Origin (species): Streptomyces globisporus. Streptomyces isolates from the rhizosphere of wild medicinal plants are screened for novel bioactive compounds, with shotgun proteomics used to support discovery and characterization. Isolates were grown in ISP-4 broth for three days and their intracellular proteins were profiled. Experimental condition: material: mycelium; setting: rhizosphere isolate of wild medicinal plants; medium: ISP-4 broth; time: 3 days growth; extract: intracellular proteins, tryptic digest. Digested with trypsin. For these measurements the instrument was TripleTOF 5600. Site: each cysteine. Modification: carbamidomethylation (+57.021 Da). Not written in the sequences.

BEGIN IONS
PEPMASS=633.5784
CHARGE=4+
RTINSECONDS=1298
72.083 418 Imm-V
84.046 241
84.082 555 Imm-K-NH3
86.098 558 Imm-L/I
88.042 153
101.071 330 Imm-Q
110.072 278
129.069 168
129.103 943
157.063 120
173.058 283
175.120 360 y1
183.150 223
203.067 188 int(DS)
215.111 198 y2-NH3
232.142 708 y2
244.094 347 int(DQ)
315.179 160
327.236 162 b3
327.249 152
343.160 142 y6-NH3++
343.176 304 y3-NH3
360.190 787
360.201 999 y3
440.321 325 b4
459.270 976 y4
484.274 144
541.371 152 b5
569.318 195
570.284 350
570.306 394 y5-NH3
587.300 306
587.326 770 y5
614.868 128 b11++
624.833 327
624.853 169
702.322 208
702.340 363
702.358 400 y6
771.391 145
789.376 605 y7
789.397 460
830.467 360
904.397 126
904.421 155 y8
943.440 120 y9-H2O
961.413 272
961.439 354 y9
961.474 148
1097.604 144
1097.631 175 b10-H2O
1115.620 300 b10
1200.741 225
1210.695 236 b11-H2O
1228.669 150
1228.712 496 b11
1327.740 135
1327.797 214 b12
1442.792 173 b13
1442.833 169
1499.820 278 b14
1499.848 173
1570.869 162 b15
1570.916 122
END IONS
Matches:
1. KVVITKDETTIVDGAGDSDQVQGR - 0.99
Modified residues: none
Molecular formula: C105H179N31O41
Calculated mass: 2530.2875 Da
Mass error: -1.2 ppm
Share of listed intensity explained: 59%
Backbone bonds with an ion: 17 of 23
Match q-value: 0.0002
Protein match: Chaperonin GroEL (groL, A0A423V5M7)
Species: Streptomyces globisporus
Precursor neutral mass: 2530.284 Da